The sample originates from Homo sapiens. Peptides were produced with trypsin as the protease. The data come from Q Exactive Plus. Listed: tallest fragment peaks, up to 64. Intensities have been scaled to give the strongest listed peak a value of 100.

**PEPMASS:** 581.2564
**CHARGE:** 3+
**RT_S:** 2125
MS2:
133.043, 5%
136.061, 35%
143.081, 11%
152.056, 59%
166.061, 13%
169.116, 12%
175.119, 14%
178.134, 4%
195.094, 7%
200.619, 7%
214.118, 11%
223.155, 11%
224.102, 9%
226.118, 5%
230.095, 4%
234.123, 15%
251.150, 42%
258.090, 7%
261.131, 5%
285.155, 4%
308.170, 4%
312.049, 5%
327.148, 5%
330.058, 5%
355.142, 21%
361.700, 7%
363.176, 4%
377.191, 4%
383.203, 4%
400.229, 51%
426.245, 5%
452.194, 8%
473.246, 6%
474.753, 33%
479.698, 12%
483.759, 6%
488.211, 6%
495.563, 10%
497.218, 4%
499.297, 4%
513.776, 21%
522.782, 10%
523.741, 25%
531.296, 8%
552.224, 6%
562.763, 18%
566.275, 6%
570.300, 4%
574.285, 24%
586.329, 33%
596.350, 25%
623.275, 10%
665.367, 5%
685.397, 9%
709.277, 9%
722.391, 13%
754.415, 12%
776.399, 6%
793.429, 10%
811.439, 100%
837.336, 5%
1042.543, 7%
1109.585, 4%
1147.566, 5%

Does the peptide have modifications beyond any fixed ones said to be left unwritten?
Yes (carbamidomethylation on C5, carbamidomethylation on C8 and phosphorylation on S10).

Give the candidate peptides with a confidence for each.
- AAPPC[+57.0215]PPC[+57.0215]QS[+79.9663]PVPQR - 0.99

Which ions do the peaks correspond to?
* 133.043 = immonium C(cam)
* 143.081 = b2
* 175.119 = y1
* 200.619 = y3^2
* 355.142 = int(PPC[+57.0215])
* 383.203 = y3-17
* 400.229 = y3
* 452.194 = int(PPC[+57.0215]P)
* 497.218 = b5
* 499.297 = y4
* 574.285 = y10-98^2
* 596.350 = y5
* 623.275 = y10^2
* 665.367 = y6-98
* 709.277 = int(PPC[+57.0215]PPC[+57.0215])
* 793.429 = y7-98
* 1147.566 = y10-98